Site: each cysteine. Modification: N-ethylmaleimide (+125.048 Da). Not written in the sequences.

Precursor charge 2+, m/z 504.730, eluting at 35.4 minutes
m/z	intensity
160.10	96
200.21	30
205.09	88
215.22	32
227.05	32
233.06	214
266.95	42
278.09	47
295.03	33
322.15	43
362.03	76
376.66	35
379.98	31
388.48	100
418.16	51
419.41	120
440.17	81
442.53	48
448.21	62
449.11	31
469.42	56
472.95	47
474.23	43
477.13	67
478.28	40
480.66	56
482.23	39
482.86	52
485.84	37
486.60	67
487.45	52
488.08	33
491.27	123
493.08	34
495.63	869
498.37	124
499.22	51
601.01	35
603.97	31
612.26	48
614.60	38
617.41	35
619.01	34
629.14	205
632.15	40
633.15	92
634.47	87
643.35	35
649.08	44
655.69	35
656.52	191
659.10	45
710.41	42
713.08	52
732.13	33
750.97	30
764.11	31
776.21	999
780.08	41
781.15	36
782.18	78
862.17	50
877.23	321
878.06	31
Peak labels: 278.09 is y2, 629.14 is y5, 776.21 is y6, 388.48 is y6^2, 877.23 is y7, 233.06 is b2, 379.98 is b3, 862.17 is b7, 362.03 is b3-18, 713.08 is b6-18, 205.09 is a2, 495.63 is prec-18^2, 878.06 is y7 13C
Possible identities:
1) MTFSTYMK: high
Modifications: none; Elemental formula: C45H69N9O13S2; Monoisotopic mass: 1007.4456 Da; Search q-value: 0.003; Order not fixed by the main ion series: S4-Y6

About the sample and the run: Peptides were generated by digestion with trypsin. Instrument and fragmentation method: Orbitrap Fusion Lumos, CID. Fragment masses are of low resolution, good to about 0.5 m/z.